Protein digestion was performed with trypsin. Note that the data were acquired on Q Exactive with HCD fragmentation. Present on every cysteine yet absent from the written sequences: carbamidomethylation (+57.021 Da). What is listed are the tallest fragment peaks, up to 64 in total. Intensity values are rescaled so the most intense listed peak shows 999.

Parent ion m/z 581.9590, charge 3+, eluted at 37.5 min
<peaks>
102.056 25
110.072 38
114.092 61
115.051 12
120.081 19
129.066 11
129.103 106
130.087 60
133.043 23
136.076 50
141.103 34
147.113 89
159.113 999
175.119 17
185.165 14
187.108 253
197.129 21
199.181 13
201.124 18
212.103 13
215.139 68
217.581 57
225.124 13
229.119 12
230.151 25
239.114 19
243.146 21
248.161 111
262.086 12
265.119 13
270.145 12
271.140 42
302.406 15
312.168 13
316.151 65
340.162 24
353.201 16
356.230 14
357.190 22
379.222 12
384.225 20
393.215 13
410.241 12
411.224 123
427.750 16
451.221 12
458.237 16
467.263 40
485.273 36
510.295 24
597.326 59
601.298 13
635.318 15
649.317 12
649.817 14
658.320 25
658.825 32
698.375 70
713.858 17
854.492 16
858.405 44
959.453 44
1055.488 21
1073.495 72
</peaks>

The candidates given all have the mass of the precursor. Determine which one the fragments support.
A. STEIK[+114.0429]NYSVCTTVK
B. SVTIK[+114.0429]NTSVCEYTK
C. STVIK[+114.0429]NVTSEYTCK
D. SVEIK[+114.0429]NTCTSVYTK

Result: D, SVEIK[+114.0429]NTCTSVYTK. b and y ions matched to peaks: 2 for A, 4 for B, 1 for C and 13 for D.

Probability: 0.99
Annotated peaks: imm. E = 102.056 | y1-H2O = 129.103 | y1-NH3 = 130.087 | imm. C(cam) = 133.043 | imm. Y = 136.076 | y1 = 147.113 | a2 = 159.113 | b2 = 187.108 | VE-CO internal = 201.124 | VE internal = 229.119 | y2-H2O = 230.151 | y2 = 248.161 | TC internal = 262.086 | YT internal = 265.119 | b3 = 316.151 | IK[+114.0429] internal = 356.230 | K[+114.0429]N internal = 357.190 | b6(2+) = 393.215 | y3 = 411.224 | TSVY internal = 451.221 | K[+114.0429]NT internal = 458.237 | EIK[+114.0429]-H2O internal = 467.263 | EIK[+114.0429] internal = 485.273 | y4 = 510.295 | y5 = 597.326 | y10-H2O(2+) = 649.317 | y10-H2O(2+)+i = 649.817 | y10(2+) = 658.320 | y10(2+)+i = 658.825 | y6 = 698.375 | y7 = 858.405 | y8 = 959.453 | y9-H2O = 1055.488 | y9 = 1073.495